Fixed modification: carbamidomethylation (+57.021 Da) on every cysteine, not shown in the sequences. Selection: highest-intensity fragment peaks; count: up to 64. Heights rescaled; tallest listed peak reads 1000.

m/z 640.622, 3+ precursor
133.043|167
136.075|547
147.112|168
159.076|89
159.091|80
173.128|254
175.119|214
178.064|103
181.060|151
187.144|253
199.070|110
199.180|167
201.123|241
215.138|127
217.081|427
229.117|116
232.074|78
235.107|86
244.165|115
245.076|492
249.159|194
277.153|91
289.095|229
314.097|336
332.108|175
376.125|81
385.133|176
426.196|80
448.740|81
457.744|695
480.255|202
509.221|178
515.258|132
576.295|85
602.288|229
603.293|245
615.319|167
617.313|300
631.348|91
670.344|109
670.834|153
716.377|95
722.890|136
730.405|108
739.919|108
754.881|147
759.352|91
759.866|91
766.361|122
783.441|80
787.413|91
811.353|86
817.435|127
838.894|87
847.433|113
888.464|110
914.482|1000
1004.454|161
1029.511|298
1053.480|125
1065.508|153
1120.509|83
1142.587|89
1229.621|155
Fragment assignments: {"y1 +R": 175.119, "y4 +TGF": 480.255, "y5 +H": 617.313, "y6 +L": 730.405, "y7 +S": 817.435, "y8 +P": 914.482, "y8++": 457.744, "y9 +D": 1029.511, "y9++": 515.258, "y10 +L": 1142.587, "y11 +S": 1229.621, "y11++": 615.319, "y13++ +CQ": 759.352, "b2 +DE": 245.076, "b3 +S": 332.108, "y8-H2O++": 448.740, "y12-H2O++": 670.344, "y12-NH3++": 670.834, "b3-H2O": 314.097, "b4-H2O": 385.133, "a2": 217.081, "SA internal": 159.076, "SL-CO internal": 173.128, "SL internal": 201.123, "LD internal": 229.117, "AC internal": 232.074, "CQ internal": 289.095, "CQS internal": 376.125, "imm. C(cam)": 133.043}
Candidate: DESACQSLDPSLHTGFR
Conf.: almost certain, 99%
Other candidates: none
Modifications: only the fixed ones; Molecular formula: C79H122N24O30S; Theoretical neutral mass: 1918.8479 Da; Backbone bonds with an ion: 12 of 16; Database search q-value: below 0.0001; Protein match: Tetraspanin (A0A7M7PXL6)

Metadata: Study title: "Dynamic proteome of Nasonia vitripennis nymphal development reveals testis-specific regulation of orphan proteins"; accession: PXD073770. The sample was taken from Nasonia vitripennis. The digesting enzyme was trypsin. Instrument = Q Exactive HF.